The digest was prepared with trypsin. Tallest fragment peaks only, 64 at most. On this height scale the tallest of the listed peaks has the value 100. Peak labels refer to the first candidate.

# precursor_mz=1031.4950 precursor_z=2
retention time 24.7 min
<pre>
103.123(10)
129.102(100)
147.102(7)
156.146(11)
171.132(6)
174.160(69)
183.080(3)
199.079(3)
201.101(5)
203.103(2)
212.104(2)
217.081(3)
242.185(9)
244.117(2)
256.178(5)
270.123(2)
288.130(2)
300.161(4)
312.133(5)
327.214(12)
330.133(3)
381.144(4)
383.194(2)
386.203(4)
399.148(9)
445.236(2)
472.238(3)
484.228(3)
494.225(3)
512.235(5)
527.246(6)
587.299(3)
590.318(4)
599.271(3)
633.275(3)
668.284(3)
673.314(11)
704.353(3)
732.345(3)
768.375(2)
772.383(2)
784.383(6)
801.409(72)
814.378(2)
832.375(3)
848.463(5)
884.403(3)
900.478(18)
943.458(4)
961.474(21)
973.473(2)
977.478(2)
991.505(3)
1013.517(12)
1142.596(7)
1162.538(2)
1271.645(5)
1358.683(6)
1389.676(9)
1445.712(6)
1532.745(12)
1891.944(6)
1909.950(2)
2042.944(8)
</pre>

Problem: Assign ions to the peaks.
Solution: 590.318 = y5; 704.353 = y6 +N; 801.409 = y7 +P; 900.478 = y8 +V; 1142.596 = y10 +EI; 1271.645 = y11 +E; 1358.683 = y12 +S; 1445.712 = y13 +S; 1532.745 = y14 +S; 330.133 = b3 +EAE; 129.102 = y1-H2O; 386.203 = y3-H2O; 784.383 = y7-NH3; 183.080 = b2-H2O; 399.148 = b4-H2O; 512.235 = b5-H2O; 599.271 = b6-H2O; 527.246 = internal-PNSVE

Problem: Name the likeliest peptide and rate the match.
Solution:
1. EAESISSSEEIVPNSVEQK | 0.99

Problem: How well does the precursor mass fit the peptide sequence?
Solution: Using the theoretical m/z of 1031.4948, one obtains an error of +0.2 ppm.

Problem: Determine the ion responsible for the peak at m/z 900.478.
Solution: m/z: 900.478 | Ion: y8 | Description: the last 8 residues (VPNSVEQK), charge 1+